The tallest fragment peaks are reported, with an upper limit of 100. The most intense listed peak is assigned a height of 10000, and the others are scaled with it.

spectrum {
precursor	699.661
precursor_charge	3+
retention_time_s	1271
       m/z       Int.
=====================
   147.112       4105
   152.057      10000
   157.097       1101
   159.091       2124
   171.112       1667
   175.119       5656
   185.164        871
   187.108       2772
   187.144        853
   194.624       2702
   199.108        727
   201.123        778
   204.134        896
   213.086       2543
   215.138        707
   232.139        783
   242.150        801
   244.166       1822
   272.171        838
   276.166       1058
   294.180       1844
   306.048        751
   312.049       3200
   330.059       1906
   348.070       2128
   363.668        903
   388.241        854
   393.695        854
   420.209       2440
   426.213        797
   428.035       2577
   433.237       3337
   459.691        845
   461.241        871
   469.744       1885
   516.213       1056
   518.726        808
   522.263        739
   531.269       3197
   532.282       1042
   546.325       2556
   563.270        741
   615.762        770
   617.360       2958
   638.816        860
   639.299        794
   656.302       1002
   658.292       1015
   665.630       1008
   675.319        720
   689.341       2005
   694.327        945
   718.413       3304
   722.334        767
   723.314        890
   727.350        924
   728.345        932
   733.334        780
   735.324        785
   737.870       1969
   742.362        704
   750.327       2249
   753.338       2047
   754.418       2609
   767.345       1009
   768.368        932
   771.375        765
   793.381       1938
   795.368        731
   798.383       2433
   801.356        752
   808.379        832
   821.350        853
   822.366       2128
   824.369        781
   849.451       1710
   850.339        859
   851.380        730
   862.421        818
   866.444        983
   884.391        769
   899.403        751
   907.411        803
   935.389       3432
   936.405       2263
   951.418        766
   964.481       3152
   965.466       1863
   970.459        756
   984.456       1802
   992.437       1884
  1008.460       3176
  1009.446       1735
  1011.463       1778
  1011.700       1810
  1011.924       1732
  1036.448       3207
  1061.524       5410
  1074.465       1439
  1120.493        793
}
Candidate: WDRYEANTPDMTAIGGTAK (prob. 99%)
Mods: none; Chemical formula: C90H137N25O31S; Calculated mass: 2095.9633 Da; Bond coverage: 11 of 18; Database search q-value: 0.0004; Precursor neutral mass: 2095.961 Da; Order not shown by the fragments: W1-E5, G15-A18
Fragment assignments: 147.112 is y1; 433.237 is y5; 546.325 is y6; 617.360 is y7; 718.413 is y8; 849.451 is y9; 964.481 is y10; 1061.524 is y11; 531.269 is y11++; 638.816 is y13++; 750.327 is b5; 821.350 is b6; 935.389 is b7; 1036.448 is b8; 518.726 is b8++; 201.123 is y2-NH3; 522.263 is y11-H2O++; 459.691 is b7-NH3++; 615.762 is b10-H2O++; 824.369 is b14-NH3++; 907.411 is a7; 1008.460 is a8; 242.150 is internal AIG; 516.213 is internal PDMTA; 159.091 is imm. W

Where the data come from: The sample was prepared from Caulobacter vibrioides NA1000. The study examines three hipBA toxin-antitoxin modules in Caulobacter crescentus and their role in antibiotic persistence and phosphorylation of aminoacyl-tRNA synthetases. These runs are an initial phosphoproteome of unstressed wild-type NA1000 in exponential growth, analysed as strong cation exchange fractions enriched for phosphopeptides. Experimental condition: strain: NA1000; material: cells; genotype: wild type; time: exponential phase; medium: PYE; extract: SCX fraction, IMAC phosphopeptide enrichment. The protein sample was treated with trypsin for digestion. Fragmentation: HCD; instrument: Q Exactive.